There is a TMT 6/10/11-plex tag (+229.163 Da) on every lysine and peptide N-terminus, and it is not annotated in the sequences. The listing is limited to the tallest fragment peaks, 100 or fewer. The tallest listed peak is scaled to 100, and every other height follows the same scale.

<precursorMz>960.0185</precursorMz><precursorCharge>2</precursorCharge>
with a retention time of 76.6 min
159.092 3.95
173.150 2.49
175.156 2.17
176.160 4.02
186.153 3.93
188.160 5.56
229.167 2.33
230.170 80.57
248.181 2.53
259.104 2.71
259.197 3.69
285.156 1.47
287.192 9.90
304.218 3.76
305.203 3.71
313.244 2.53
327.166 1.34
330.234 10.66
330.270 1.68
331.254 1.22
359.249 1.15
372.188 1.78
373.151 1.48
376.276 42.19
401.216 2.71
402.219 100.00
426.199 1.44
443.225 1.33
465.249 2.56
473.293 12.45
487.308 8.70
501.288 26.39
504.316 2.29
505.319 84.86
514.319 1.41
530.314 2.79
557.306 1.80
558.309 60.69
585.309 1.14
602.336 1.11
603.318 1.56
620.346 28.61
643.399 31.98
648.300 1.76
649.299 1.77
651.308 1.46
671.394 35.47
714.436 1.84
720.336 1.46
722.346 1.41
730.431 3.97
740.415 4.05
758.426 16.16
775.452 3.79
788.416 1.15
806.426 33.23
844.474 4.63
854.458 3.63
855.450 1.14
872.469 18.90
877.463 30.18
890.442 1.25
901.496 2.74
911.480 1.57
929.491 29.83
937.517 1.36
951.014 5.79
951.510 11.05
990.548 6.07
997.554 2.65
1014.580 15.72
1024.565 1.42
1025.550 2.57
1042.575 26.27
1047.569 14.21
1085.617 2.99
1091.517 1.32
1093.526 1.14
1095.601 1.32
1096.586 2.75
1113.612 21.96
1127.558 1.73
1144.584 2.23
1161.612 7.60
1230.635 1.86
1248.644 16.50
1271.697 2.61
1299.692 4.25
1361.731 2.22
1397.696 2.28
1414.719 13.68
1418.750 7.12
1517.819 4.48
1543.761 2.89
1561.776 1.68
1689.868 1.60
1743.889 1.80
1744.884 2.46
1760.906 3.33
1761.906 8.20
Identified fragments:
| m/z | ion |
|---|---|
| 159.09 | immonium W |
| 230.17 | cleaved tag |
| 259.10 | int. SNG |
| 259.20 | a1 |
| 285.16 | int. NGL |
| 287.19 | b1 |
| 359.25 | y1-NH3 |
| 372.19 | int. GISN |
| 373.15 | int. AWD |
| 376.28 | y1 |
| 402.22 | b2 |
| 473.29 | a3 |
| 487.31 | y2-H2O |
| 501.29 | b3 |
| 505.32 | y2 |
| 530.31 | a4 |
| 558.31 | b4 |
| 602.34 | y3-H2O |
| 603.32 | y3-NH3 |
| 620.35 | y3 |
| 643.40 | a5 |
| 671.39 | b5 |
| 730.43 | a6 |
| 740.42 | b6-H2O |
| 758.43 | b6 |
| 788.42 | y4-H2O |
| 806.43 | y4 |
| 844.47 | a7 |
| 854.46 | b7-H2O |
| 855.45 | b7-NH3 |
| 872.47 | b7 |
| 877.46 | y5 |
| 901.50 | a8 |
| 911.48 | b8-H2O |
| 929.49 | b8 |
| 951.01 | precursor-H2O^2+ |
| 951.51 | precursor-NH3^2+ |
| 990.55 | y6 |
| 1014.58 | a9 |
| 1024.57 | b9-H2O |
| 1025.55 | b9-NH3 |
| 1042.58 | b9 |
| 1047.57 | y7 |
| 1085.62 | a10 |
| 1095.60 | b10-H2O |
| 1096.59 | b10-NH3 |
| 1113.61 | b10 |
| 1144.58 | y8-NH3 |
| 1161.61 | y8 |
| 1230.64 | y9-H2O |
| 1248.64 | y9 |
| 1271.70 | a11 |
| 1299.69 | b11 |
| 1361.73 | y10 |
| 1397.70 | b12-NH3 |
| 1414.72 | b12 |
| 1418.75 | y11 |
| 1517.82 | y12 |
| 1543.76 | b13 |
Top hit: GDVGISNGLAWDEK (confident, 99%)
Modified residues: only the fixed ones | Molecular formula: C79[13C]8H137N19[15N]2O27 | Calculated monoisotopic mass: 1918.0202 Da | Mass error: +1.2 ppm | Residues whose order the peaks leave open: none

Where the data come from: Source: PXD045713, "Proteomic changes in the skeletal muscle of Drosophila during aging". Sample: Drosophila melanogaster. Sample details: run type: fraction series; strain: w1118; material: thorax (skeletal muscle), male; mixed conditions: age 1 week and 8 weeks; fraction: 14. Enzyme used for proteolysis: trypsin. Which instrument and fragmentation? Orbitrap Fusion and HCD.